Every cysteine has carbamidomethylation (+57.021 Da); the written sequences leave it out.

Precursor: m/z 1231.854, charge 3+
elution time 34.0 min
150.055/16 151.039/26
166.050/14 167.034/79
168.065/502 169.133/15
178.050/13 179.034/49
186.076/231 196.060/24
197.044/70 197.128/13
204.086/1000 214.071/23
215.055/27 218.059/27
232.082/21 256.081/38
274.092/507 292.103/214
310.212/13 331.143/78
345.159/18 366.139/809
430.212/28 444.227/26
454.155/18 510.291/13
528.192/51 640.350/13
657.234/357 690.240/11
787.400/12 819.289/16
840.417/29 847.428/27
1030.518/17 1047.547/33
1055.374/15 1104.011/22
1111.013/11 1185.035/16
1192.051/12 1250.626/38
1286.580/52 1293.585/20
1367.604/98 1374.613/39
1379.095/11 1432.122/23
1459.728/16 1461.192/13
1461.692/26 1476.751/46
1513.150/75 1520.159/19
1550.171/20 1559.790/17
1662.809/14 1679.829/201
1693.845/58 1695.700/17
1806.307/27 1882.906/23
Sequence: CGLVPVLAENYNK plus an N-glycan near 2216 Da; its composition is open, taking the precursor as the M+1 isotope peak (prob. 0.90)
What each peak is: 168.065 = ox HexNAc-2H2O; 169.133 = int. VP-CO; 186.076 = ox HexNAc-H2O; 197.128 = int. VP; 204.086 = ox HexNAc; 218.059 = b2; 310.212 = int. LVP; 331.143 = b3; 366.139 = ox HexHexNAc; 430.212 = b4; 510.291 = int. PVLAE; 528.192 = ox Hex2HexNAc; 840.417 = Y1++; 1030.518 = y9-NH3; 1047.547 = y9; 1104.011 = Y4++; 1185.035 = Y5++; 1476.751 = Y0; 1679.829 = Y1; 1882.906 = Y2

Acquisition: Sample conditions: material: plasma. Enzyme used for proteolysis: trypsin. Fragmentation by HCD.